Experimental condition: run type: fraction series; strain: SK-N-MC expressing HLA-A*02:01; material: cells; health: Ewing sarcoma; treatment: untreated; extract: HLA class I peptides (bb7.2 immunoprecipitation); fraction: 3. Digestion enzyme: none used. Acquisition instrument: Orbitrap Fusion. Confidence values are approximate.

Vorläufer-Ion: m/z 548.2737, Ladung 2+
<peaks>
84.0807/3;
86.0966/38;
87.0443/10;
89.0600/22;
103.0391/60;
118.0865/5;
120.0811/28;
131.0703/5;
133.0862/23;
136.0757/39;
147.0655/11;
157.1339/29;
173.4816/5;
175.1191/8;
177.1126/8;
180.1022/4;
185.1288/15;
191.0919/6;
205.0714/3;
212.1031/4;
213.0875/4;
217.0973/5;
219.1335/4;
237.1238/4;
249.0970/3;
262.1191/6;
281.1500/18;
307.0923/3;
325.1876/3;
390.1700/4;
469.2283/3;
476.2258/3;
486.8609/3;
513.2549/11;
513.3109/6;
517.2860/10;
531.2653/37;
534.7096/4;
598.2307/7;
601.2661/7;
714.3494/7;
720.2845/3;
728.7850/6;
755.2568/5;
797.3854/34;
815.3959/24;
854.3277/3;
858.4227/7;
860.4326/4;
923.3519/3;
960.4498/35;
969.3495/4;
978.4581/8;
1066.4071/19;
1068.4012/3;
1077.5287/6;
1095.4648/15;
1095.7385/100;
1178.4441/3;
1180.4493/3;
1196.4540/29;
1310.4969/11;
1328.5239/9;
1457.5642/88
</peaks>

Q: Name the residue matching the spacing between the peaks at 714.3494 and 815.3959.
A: It works out to 101.0465, which fits threonine (T) (residue mass 101.0477).

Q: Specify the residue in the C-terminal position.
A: It is valine (V).

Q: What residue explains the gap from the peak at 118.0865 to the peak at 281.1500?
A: Here the gap is 163.0635, a match for tyrosine (Y) with its residue mass of 163.0633.

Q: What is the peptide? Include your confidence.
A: IM[Oxidation]EPNLTYV
P(correct): 0.99

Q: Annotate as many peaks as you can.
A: 118.09 (y1); 281.15 (y2); 390.17 (b3); 601.27 (b5); 714.35 (b6); 815.40 (b7); 978.46 (b8); 797.39 (b7-H2O); 960.45 (b8-H2O); 325.19 (int PNL); 86.10 (immonium L/I); 136.08 (immonium Y)

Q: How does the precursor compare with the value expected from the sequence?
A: Theoretical m/z 548.2732; mass error +1.0 ppm.

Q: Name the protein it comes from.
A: H(+)/Cl(-) exchange transporter 6 (CLCN6, P51797), residues 604 to 612.

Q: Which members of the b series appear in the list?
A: b3, b5, b6, b7 and b8.